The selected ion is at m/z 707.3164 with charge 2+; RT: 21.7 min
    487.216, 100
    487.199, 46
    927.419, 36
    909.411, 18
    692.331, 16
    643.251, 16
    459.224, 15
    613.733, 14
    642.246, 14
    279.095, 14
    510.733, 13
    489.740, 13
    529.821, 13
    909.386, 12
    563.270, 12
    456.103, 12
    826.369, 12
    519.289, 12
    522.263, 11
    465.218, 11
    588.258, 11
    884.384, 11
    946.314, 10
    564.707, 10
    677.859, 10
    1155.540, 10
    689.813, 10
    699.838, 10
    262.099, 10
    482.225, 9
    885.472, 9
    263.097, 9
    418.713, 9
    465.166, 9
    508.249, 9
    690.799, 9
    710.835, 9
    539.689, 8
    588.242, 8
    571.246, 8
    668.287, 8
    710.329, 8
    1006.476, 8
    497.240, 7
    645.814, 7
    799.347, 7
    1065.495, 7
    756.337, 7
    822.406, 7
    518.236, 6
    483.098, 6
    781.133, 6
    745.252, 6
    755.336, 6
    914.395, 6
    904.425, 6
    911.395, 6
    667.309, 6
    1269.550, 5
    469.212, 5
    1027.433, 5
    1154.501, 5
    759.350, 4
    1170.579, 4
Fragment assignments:
262.099 → y2 +DQ
487.216 → y5 +PGA
588.258 → y6 +T
482.225 → b4
642.246 → b5 +C[Carbamidomethyl]
755.336 → b6 +L
826.369 → b7 +A
927.419 → b8 +T
469.212 → y5-18
571.246 → y6-17
914.395 → y9-18
909.411 → b8-18
1006.476 → b9-18
Leading candidate: LC[Carbamidomethyl]AHC[Carbamidomethyl]LATPGADQ (confident, 99%)
Elemental formula: C57H92N18O20S2
Calculated mass: 1412.6177 Da
Precursor mass error: +0.4 ppm
Protein: Glyoxalase family protein (CCNA_00112, A0A0H3C4I4)
Neutral mass: 1412.618 Da

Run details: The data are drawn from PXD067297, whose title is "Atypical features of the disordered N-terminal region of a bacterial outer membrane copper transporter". The origin of the sample is Caulobacter vibrioides NA1000. Recorded for this sample: strain: NA1000; medium: PYE. Digestion enzyme: trypsin. Instrument | timsTOF Pro.